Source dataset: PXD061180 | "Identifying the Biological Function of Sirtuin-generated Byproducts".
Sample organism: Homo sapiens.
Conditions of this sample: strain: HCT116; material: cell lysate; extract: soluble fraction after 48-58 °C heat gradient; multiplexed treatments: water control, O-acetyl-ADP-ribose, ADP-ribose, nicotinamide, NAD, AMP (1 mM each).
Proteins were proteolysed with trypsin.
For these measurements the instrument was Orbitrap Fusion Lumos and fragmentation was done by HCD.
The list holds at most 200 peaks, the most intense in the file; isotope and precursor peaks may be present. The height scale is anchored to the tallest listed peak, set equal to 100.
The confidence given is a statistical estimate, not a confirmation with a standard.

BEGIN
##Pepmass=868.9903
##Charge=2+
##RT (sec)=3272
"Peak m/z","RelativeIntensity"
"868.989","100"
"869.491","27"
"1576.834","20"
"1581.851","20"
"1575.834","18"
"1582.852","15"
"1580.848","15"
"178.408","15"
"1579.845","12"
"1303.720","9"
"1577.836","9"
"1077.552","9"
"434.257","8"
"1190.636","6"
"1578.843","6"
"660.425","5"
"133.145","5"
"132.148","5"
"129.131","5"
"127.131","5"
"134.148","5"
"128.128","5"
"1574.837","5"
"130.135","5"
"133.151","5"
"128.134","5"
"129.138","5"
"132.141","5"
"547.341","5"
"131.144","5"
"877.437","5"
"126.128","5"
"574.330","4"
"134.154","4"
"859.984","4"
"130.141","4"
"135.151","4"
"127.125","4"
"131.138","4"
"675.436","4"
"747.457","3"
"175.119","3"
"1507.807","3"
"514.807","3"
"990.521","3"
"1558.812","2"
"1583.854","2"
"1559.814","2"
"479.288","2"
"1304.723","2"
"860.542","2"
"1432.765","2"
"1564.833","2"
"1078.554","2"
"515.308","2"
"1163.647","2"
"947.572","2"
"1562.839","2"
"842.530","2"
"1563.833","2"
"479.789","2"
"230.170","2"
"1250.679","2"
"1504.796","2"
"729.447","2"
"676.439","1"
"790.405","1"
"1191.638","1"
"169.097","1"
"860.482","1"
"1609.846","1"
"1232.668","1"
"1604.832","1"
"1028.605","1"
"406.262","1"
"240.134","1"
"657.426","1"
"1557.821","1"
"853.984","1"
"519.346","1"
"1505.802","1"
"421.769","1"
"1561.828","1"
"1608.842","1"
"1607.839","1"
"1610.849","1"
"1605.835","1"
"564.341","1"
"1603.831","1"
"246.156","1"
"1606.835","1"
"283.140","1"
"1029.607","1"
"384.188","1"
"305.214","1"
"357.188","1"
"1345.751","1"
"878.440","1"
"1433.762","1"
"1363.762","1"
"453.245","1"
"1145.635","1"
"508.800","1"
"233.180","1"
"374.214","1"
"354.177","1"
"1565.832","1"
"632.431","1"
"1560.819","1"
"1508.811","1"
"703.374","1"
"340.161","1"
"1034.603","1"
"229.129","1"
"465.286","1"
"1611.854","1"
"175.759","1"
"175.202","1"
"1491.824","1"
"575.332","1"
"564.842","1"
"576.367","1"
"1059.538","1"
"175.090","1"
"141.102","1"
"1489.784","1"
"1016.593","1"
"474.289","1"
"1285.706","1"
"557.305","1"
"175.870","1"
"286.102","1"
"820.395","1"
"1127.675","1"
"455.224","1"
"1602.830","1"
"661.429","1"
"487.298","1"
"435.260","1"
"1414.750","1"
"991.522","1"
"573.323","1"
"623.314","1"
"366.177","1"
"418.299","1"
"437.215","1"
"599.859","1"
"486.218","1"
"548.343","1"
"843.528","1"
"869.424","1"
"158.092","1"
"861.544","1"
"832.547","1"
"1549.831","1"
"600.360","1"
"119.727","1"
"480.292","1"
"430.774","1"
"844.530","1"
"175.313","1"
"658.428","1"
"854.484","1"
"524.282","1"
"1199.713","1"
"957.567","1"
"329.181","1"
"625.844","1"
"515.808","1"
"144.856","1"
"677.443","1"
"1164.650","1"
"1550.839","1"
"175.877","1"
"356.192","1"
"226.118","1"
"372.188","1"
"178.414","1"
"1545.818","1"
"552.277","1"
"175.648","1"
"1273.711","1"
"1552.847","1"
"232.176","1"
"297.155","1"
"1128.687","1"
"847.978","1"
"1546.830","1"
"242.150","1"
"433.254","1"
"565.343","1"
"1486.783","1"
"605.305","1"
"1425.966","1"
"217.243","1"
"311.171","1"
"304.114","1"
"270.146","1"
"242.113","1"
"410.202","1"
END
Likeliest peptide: [TMTpro]-ELLSISSESLQAR
Confidence in the match: 0.99
Mods: a TMTpro tag on the N-terminus
Chemical formula: C68[13C]7H130N18[15N]2O26
Error: +1.1 ppm
Share of listed intensity explained: 59%
Source protein: Suppressor of IKBKE 1 (SIKE1, Q9BRV8)
Protein positions: 182-194
Species: Homo sapiens
Residues the ladder does not order: none
Ion assignments: 868.99 precursor++; 869.49 precursor++ 13C; 1303.72 y12+; 1077.55 y10+; 434.26 b1+; 1190.64 y11+; 660.43 b3+; 133.15 reporter ion; 132.15 reporter ion; 129.13 reporter ion; 127.13 reporter ion; 134.15 reporter ion; 128.13 reporter ion; 130.14 reporter ion; 133.15 reporter ion; 128.13 reporter ion; 129.14 reporter ion; 132.14 reporter ion; 547.34 b2+; 131.14 reporter ion; 877.44 y8+; 126.13 reporter ion; 574.33 y5+; 134.15 reporter ion; 859.98 precursor-H2O++; 130.14 reporter ion; 135.15 reporter ion; 127.13 reporter ion; 131.14 reporter ion; 747.46 b4+; 175.12 y1+; 990.52 y9+; 1304.72 y12+ 13C; 860.54 b5+; 1078.55 y10+ 13C; 1163.65 b8+; 947.57 b6+; 842.53 b5-H2O+; 1250.68 b9+; 729.45 b4-H2O+; 790.41 y7+; 1191.64 y11+ 13C; 860.48 precursor-H2O++ 13C; 1232.67 b9-H2O+; 406.26 a1+; 519.35 a2+; 246.16 y2+; 305.21 intact tag; 357.19 y3-NH3+; 1345.75 b10-H2O+; 878.44 y8+ 13C; 1363.76 b10+; 1145.64 b8-H2O+; 374.21 y3+; 632.43 a3+; 703.37 y6+; 1034.60 b7+; 229.13 y2-NH3+; 1491.82 b11+; 575.33 y5+ 13C; 1059.54 y10-H2O+; 1016.59 b7-H2O+; 1285.71 y12-H2O+; 557.31 y5-NH3+; 286.10 SSE-H2O internal; 661.43 b3+ 13C; 487.30 y4+; 435.26 b1+ 13C; 991.52 y9+ 13C; 548.34 b2+ 13C; 843.53 b5-H2O+ 13C; 158.09 y1-NH3+; 861.54 b5+ 13C; 832.55 a5+; 844.53 b5-H2O+ 13C2; 329.18 SLQ internal; 1164.65 b8+ 13C; 1545.82 b12-NH3+; 1546.83 b12-NH3+ 13C; 311.17 SLQ-H2O internal; 304.11 SSE internal